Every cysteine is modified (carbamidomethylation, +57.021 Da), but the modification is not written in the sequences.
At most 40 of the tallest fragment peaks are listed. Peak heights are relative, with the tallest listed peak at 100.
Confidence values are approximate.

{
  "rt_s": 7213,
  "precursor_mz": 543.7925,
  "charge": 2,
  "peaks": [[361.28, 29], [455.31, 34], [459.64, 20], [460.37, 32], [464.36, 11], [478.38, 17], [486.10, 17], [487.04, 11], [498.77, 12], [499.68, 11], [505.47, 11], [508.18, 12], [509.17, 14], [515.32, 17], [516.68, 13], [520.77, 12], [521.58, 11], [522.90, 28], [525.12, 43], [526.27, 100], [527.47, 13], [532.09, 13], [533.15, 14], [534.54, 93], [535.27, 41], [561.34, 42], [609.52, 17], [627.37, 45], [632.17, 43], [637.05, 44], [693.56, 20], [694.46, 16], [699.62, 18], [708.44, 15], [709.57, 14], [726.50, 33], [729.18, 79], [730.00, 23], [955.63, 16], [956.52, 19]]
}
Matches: {"VNLQATVDNL": 0.99}
PTMs: none; Backbone bonds with an ion: 5 of 9; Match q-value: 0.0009; Observed mass: 1085.570 Da; Order taken from the database: V1-Q4, D8-N9
Peak assignments:
361.28  y3+
455.31  b4+
460.37  y4+
526.27  b5+
527.47  b5+ isotope
534.54  prec-H2O++
561.34  y5+
609.52  b6-H2O+
627.37  b6+
632.17  y6+
708.44  b7-H2O+
726.50  b7+
955.63  b9+

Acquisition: This sample is of Sus scrofa domesticus origin. Breast fatty tissue homogenised, defatted, decellularised with Triton X-100 or CHAPSO plus lipase, lyophilised; ECM proteins extracted with NaCl and urea/thiourea gradient, pooled, dialysed; LC-MS/MS on LTQ Orbitrap Elite. Sample details: material: decellularized breast fatty tissue extracellular matrix. The digestion used trypsin. The measurements were made on LTQ Orbitrap Elite. The fragment scans are low resolution (about ±0.5 m/z).